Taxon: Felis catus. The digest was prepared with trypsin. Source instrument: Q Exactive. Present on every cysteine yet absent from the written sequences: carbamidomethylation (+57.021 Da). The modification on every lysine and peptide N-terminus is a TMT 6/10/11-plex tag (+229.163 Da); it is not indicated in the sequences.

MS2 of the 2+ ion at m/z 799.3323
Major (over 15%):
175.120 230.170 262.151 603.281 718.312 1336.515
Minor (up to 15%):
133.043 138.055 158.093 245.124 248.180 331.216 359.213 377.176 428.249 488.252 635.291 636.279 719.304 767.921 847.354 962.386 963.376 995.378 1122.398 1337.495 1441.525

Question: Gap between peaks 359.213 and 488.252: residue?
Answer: Observed difference: 129.039. Matching residue: glutamate (E). Residue mass: 129.043.

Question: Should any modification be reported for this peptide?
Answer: Yes. Present: deamidation on N9.

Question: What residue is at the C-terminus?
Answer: Residue: arginine (R).

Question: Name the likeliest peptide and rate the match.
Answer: EEDDEDCVN(+0.98)SR
Est. probability: 99%

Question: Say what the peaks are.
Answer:
175.120	y1
262.151	y2
377.176	y3
636.279	y5
995.378	y8
359.213	b1
488.252	b2
603.281	b3
718.312	b4
847.354	b5
962.386	b6
1122.398	b7
1336.515	b9
158.093	y1-NH3
245.124	y2-NH3
331.216	a1
133.043	immonium C(cam)
230.170	cleaved tag